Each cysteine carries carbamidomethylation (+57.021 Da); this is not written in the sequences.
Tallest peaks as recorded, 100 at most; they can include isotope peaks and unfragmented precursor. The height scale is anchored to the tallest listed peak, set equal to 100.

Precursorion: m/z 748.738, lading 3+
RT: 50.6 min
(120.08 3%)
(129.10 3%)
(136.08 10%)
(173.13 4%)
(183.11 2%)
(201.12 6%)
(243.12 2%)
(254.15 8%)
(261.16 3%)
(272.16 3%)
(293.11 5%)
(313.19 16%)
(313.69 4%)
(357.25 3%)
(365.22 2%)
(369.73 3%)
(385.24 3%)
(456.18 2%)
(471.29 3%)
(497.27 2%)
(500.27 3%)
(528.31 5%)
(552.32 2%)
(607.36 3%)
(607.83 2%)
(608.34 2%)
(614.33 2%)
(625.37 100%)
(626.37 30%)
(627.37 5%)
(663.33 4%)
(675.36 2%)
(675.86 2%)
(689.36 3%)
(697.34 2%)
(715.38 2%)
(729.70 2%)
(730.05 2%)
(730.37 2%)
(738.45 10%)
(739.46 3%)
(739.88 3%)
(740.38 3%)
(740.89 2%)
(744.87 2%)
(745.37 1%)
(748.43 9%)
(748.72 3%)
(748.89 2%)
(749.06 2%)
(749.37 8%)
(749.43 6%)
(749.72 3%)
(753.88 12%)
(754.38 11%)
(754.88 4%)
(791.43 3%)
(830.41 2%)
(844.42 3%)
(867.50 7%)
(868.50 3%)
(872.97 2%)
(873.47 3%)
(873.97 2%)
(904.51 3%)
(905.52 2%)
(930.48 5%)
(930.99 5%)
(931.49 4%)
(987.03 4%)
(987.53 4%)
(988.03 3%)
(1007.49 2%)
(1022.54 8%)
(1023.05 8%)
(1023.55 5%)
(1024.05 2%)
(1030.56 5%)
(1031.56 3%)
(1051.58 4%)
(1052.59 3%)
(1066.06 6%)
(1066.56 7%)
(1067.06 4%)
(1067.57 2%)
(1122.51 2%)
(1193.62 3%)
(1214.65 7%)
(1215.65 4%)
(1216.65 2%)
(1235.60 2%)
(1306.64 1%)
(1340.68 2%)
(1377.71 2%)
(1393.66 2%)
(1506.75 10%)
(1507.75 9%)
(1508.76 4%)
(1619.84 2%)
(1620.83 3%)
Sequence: LSALDYKIFYYEIPGPINK
P(correct): 0.99
Also possible: none close
Modifications: none
Bonds covered: 16 of 18
Matched peaks: y2 at 261.16, y4 at 471.29, y5 at 528.31, y6 at 625.37, y6 2+ at 313.19, y7 at 738.45, y7 2+ at 369.73, y8 at 867.50, y9 at 1030.56, y10 at 1193.62, y11 at 1340.68, y14 2+ at 872.97, y15 2+ at 930.48, y16 2+ at 987.03, y17 2+ at 1022.54, y18 2+ at 1066.06, b2 at 201.12, b3 at 272.16, b4 at 385.24, b5 at 500.27, b6 at 663.33, b7 at 791.43, b8 at 904.51, b9 at 1051.58, b10 at 1214.65, b10 2+ at 607.83, b11 at 1377.71, b11 2+ at 689.36, b12 at 1506.75, b12 2+ at 753.88, b13 at 1619.84, y1-H2O at 129.10, y6-NH3 at 608.34, b2-H2O at 183.11, b3-H2O at 254.15, b12-H2O 2+ at 744.87, a2 at 173.13, a4 at 357.25, int. YE at 293.11, int. IPGP at 365.22, int. YYE at 456.18, int. YKIF at 552.32, imm(F) at 120.08, imm(Y) at 136.08, y6 2+ M+1 at 313.69, y6 M+1 at 626.37, y6 M+2 at 627.37, y7 M+1 at 739.46, b12-H2O 2+ M+1 at 745.37, b12 2+ M+1 at 754.38, b12 2+ M+2 at 754.88, y8 M+1 at 868.50, y14 2+ M+1 at 873.47, y14 2+ M+2 at 873.97, b8 M+1 at 905.52, y15 2+ M+1 at 930.99, y15 2+ M+2 at 931.49, y16 2+ M+1 at 987.53, y16 2+ M+2 at 988.03, y17 2+ M+1 at 1023.05, y17 2+ M+2 at 1023.55, y17 2+ M+3 at 1024.05, y9 M+1 at 1031.56, b9 M+1 at 1052.59, y18 2+ M+1 at 1066.56, y18 2+ M+2 at 1067.06, y18 2+ M+3 at 1067.57, b10 M+1 at 1215.65, b10 M+2 at 1216.65, b12 M+1 at 1507.75, b12 M+2 at 1508.76, b13 M+1 at 1620.83

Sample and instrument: The sample: run type: standard. The data were collected using HCD fragmentation. Material: synthetic peptides.